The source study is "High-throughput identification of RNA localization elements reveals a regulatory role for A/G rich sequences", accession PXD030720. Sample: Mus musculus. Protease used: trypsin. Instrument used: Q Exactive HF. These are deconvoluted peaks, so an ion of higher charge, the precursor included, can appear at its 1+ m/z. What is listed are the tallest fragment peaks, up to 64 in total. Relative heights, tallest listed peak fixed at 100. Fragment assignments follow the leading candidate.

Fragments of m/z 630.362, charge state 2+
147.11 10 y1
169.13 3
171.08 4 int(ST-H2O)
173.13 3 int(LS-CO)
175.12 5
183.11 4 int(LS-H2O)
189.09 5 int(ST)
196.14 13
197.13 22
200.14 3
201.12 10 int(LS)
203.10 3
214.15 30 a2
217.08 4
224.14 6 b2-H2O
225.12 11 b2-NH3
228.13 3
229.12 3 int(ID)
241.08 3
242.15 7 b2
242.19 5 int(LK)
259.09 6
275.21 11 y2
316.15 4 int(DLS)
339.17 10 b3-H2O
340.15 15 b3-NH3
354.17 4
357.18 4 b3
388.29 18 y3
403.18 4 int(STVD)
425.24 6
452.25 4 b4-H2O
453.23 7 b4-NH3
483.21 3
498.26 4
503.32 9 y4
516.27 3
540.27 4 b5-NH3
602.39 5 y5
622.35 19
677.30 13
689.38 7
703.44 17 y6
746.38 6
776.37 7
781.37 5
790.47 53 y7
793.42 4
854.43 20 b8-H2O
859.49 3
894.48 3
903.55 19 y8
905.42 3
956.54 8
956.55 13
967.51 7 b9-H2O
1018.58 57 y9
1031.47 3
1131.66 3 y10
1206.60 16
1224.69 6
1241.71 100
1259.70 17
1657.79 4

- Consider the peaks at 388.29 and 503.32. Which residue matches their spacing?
  The separation is 115.03, consistent with aspartate (D) at residue mass 115.03.

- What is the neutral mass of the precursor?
  In daltons, 1258.709, from (m/z − 1.00728) × 2.

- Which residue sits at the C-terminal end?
  Lysine (K)

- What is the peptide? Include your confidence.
  QIDLSTVDLKK
Match probability: 99%

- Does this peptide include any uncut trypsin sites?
  1, C-terminal to K10.

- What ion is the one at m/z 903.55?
  m/z 903.55 = y8; the last 8 residues (LSTVDLKK), charge 1+.

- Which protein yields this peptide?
  Mesencephalic astrocyte-derived neurotrophic factor (Manf, Q9CXI5), residues 121 to 131.